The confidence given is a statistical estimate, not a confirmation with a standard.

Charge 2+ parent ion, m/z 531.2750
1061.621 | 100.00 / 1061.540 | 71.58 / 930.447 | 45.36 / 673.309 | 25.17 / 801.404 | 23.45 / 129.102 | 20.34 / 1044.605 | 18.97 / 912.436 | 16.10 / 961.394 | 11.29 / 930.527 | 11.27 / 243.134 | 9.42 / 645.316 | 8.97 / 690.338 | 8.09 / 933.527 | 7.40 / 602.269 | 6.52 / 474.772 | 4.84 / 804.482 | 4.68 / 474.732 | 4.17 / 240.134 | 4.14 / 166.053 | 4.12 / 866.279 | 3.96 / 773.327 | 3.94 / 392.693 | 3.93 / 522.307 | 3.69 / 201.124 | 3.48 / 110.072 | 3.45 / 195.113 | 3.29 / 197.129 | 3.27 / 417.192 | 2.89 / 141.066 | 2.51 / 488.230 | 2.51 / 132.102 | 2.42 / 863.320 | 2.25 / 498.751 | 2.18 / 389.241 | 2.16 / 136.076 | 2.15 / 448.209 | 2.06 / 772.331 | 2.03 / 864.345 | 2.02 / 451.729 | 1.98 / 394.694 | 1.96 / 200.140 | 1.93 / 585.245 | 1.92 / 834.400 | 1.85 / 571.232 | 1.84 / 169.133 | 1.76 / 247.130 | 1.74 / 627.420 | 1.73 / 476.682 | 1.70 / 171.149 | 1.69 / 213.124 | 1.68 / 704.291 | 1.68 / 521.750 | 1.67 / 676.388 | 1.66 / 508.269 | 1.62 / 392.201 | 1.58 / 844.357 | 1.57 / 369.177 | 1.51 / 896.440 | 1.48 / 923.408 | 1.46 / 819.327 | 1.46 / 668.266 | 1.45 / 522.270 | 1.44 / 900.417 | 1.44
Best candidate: REMANAKEI (confidence 98%)
Calculated mass: 1060.5335 Da
Mass error: +1.8 ppm
Matched intensity: 45%
Protein: Tartrate-resistant acid phosphatase type 5 (ACP5, P13686)
Order taken from the database: R1-M3
Fragment matches:
1061.621 | 100.00 (?) / 1061.540 | 71.58 (parent+) / 930.447 | 45.36 (b(8)+) / 673.309 | 25.17 (b(6)+) / 801.404 | 23.45 (b(7)+) / 129.102 | 20.34 (?) / 1044.605 | 18.97 (?) / 912.436 | 16.10 (b(8)-H2O+) / 961.394 | 11.29 (?) / 930.527 | 11.27 (?) / 243.134 | 9.42 (y(2)-H2O+) / 645.316 | 8.97 (a(6)+) / 690.338 | 8.09 (?) / 933.527 | 7.40 (?) / 602.269 | 6.52 (b(5)+) / 474.772 | 4.84 (?) / 804.482 | 4.68 (?) / 474.732 | 4.17 (?) / 240.134 | 4.14 (?) / 166.053 | 4.12 (?) / 866.279 | 3.96 (?) / 773.327 | 3.94 (?) / 392.693 | 3.93 (b(7)-NH3++) / 522.307 | 3.69 (?) / 201.124 | 3.48 (?) / 110.072 | 3.45 (?) / 195.113 | 3.29 (?) / 197.129 | 3.27 (?) / 417.192 | 2.89 (b(3)+) / 141.066 | 2.51 (?) / 488.230 | 2.51 (b(4)+) / 132.102 | 2.42 (y(1)+) / 863.320 | 2.25 (?) / 498.751 | 2.18 (?) / 389.241 | 2.16 (y(3)+) / 136.076 | 2.15 (?) / 448.209 | 2.06 (?) / 772.331 | 2.03 (?) / 864.345 | 2.02 (?) / 451.729 | 1.98 (?) / 394.694 | 1.96 (?) / 200.140 | 1.93 (?) / 585.245 | 1.92 (b(5)-NH3+) / 834.400 | 1.85 (?) / 571.232 | 1.84 (?) / 169.133 | 1.76 (?) / 247.130 | 1.74 (?) / 627.420 | 1.73 (?) / 476.682 | 1.70 (?) / 171.149 | 1.69 (?) / 213.124 | 1.68 (?) / 704.291 | 1.68 (?) / 521.750 | 1.67 (?) / 676.388 | 1.66 (?) / 508.269 | 1.62 (?) / 392.201 | 1.58 (b(7)-H2O++) / 844.357 | 1.57 (?) / 369.177 | 1.51 (?) / 896.440 | 1.48 (?) / 923.408 | 1.46 (?) / 819.327 | 1.46 (?) / 668.266 | 1.45 (?) / 522.270 | 1.44 (parent-H2O++) / 900.417 | 1.44 (?)

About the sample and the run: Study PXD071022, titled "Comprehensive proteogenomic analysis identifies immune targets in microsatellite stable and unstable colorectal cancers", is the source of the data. The biological source of the sample is Homo sapiens. Conditions of this sample: material: primary tumor tissue (large intestine); clinical group: colorectal adenocarcinoma; extract: HLA class I peptides (W6/32 immunoprecipitation). Peptides analyzed as is, no protease digest. Which instrument? Orbitrap Ascend.